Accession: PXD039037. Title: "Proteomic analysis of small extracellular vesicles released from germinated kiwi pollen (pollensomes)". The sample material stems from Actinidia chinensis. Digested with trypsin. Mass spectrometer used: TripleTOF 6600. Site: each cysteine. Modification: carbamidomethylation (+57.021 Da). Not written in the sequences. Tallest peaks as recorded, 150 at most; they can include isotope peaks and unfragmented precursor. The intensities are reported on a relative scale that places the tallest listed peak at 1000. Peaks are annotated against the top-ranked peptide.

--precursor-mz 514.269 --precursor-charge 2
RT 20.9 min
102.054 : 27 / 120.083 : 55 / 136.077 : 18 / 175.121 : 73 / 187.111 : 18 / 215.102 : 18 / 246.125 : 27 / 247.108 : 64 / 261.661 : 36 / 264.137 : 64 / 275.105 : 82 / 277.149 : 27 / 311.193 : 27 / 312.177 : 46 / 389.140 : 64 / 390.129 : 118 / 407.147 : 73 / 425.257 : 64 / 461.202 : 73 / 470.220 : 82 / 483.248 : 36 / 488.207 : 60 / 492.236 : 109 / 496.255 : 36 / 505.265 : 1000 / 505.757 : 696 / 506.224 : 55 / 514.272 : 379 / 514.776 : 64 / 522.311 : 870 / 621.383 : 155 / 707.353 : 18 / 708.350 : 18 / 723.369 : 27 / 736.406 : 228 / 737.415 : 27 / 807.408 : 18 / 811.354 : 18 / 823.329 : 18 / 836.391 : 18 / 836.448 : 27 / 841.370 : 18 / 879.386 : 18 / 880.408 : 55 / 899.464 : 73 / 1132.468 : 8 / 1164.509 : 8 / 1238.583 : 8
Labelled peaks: 136.077 is imm. Y; 175.121 is y1; 215.102 is internal DV; 261.661 is y4²⁺; 264.137 is a2; 275.105 is b2-NH3; 311.193 is y5²⁺; 312.177 is y2; 389.140 is b3-H2O; 390.129 is b3-NH3; 407.147 is b3; 425.257 is y3; 488.207 is b4-H2O; 505.265 is p-H2O²⁺; 505.757 is p-NH3²⁺; 506.224 is b4; 522.311 is y4; 621.383 is y5; 736.406 is y6; 737.415 is y6 iso1; 836.391 is b7-NH3; 899.464 is y7
Potential peptides: {"QYDVPLHR": "confident"}
Modified residues: none
Theoretical neutral mass: 1026.5247 Da
Intensity explained: 75%
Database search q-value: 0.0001
Order not shown by the fragments: none